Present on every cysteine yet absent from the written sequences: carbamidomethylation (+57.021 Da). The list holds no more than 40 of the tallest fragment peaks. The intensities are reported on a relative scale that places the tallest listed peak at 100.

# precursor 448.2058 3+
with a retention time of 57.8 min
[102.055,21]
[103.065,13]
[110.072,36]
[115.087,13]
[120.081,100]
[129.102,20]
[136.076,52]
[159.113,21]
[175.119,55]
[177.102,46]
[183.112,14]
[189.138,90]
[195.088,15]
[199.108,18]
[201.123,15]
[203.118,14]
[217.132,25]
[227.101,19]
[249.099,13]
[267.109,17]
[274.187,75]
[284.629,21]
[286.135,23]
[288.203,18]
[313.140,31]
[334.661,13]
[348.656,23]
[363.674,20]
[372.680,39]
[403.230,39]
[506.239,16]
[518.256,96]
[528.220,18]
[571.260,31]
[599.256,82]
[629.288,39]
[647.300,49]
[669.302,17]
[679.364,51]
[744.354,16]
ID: GFEHGAPEDEVR (firm, 99%)
Formula: C57H83N17O21 | Monoisotopic mass: 1341.5949 Da | Matched intensity: 65% | Order taken from the database: G1-G5
Fragment assignments:
* 102.055 = Imm-E
* 110.072 = Imm-H
* 120.081 = Imm-F
* 175.119 = y1
* 177.102 = a2
* 195.088 = int HG
* 199.108 = int PE-CO
* 227.101 = int PE
* 249.099 = int EH-H2O
* 267.109 = int EH
* 274.187 = y2
* 348.656 = b7 2+
* 363.674 = y6-H2O 2+
* 372.680 = y6 2+
* 403.230 = y3
* 518.256 = y4
* 528.220 = b5
* 571.260 = a6
* 599.256 = b6
* 629.288 = y5-H2O
* 647.300 = y5
* 744.354 = y6

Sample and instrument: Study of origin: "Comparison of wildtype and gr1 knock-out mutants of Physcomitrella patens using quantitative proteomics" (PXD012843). The sample derives from Physcomitrium patens. Experimental condition: material: protonema; treatment: low light; mixed genotypes: wild type background (plastid roGFP2 sensor line) and gr1 knockout. Digestion enzyme: trypsin. Fragmentation by HCD; spectra measured on Q Exactive.